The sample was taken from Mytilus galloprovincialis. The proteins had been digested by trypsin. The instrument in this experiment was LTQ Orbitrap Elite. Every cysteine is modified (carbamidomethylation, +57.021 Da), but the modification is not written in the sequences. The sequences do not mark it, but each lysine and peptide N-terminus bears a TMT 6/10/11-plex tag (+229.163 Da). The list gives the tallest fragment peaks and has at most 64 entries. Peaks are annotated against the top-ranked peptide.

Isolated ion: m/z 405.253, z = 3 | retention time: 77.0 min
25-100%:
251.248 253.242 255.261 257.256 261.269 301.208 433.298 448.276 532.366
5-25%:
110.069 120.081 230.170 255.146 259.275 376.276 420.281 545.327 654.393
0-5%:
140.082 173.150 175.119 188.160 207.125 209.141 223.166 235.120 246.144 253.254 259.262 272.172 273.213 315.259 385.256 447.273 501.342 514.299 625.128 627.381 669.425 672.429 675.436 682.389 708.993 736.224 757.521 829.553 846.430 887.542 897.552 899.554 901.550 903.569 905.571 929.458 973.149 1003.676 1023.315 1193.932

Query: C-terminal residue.
Lysine (K)

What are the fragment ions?
y1+ +K	376.276
y2+ +G	433.298
y3+ +V	532.366
y4+ +H	669.425
b1+ +A	301.208
b2+ +F	448.276
b3+ +P	545.327
b4+ +H	682.389
a1+	273.213
a2+	420.281
a4+	654.393
PH-CO internal	207.125
PH internal	235.120
Imm-H	110.069
Imm-F	120.081
tag ion	230.170

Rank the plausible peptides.
AFPHVGK
P(correct): 0.98

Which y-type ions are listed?
y1, y2, y3 and y4.

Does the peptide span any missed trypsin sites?
No, none.

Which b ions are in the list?
b1, b2, b3 and b4.

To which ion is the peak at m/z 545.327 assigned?
m/z 545.327 is identified as b3+, representing the first 3 residues (AFP), charge 1+.